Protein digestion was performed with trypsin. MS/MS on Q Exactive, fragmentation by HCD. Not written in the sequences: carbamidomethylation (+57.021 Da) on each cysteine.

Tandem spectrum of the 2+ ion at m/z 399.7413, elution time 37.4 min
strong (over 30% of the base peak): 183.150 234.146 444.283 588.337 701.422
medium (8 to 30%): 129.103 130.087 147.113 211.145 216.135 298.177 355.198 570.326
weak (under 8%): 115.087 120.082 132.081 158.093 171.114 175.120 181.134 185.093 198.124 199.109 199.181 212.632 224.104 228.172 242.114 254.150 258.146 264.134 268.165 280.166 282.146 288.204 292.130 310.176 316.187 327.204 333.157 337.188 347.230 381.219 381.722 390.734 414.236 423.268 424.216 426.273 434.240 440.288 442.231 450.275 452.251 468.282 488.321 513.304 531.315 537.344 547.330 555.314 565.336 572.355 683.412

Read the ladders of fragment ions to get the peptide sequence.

With a charge of 2+, the precursor at m/z 399.7413 amounts to 797.468 Da as a neutral molecule.

y ladder (C-terminus first), start = water + proton (19.018):
y1 147.113: +128.095 = K
y2 234.146: +87.033 = S
y3 347.230: +113.084 = L/I
y4 444.283: +97.053 = P
y5 531.315: +87.032 = S
y6 588.337: +57.022 = G
y7 701.422: +113.085 = L/I
Remainder from the last y ion to MH+: 97.05 = P

For the b series, read from the N-terminus and start from a proton (1.007):
b2 211.145: +210.138 = a gap consistent with L/I + P
b3 268.165: +57.020 = G
b4 355.198: +87.033 = S
b5 452.251: +97.053 = P
b6 565.336: +113.085 = L/I
Interval from the last b ion to the full peptide (MH+ less H2O): 215.13 = a gap consistent with K + S

The matching sequence is PLGSPLSK, which has a calculated mass of 797.465 Da. These steps cannot tell L from I.

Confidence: very high, 99%
Assignments: 147.113 (y1); 234.146 (y2); 347.230 (y3); 444.283 (y4); 531.315 (y5); 588.337 (y6); 701.422 (y7); 211.145 (b2); 268.165 (b3); 355.198 (b4); 452.251 (b5); 565.336 (b6); 129.103 (y1-H2O); 130.087 (y1-NH3); 216.135 (y2-H2O); 426.273 (y4-H2O); 513.304 (y5-H2O); 570.326 (y6-H2O); 683.412 (y7-H2O); 337.188 (b4-H2O); 434.240 (b5-H2O); 547.330 (b6-H2O); 183.150 (a2); 327.204 (a4); 537.344 (a6); 390.734 (parent-H2O++); 171.114 (LG internal); 185.093 (SP internal); 224.104 (GSP-H2O internal); 242.114 (GSP internal); 258.146 (LGS internal); 280.166 (SPL-H2O internal); 298.177 (SPL internal)